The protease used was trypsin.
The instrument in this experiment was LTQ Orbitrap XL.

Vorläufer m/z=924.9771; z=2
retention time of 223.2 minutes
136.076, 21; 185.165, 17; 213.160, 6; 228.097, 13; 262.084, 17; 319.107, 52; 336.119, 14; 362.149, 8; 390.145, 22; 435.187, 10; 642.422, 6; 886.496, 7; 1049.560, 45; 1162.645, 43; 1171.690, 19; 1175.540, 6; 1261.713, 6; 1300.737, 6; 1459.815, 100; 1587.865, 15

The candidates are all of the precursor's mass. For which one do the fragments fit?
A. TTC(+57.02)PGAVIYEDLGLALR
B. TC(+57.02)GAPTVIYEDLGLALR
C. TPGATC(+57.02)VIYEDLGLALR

B. Matched fragment ions of the b and y series: 5 for A, 10 for B and 5 for C.

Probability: 99%
Peaks accounted for: 136.076 = imm(Y) | 185.165 = internal VI-CO | 213.160 = internal VI | 262.084 = b2 | 319.107 = b3 | 362.149 = a4 | 390.145 = b4 | 642.422 = y6 | 886.496 = y8 | 1049.560 = y9 | 1162.645 = y10 | 1261.713 = y11 | 1459.815 = y13 | 1587.865 = y15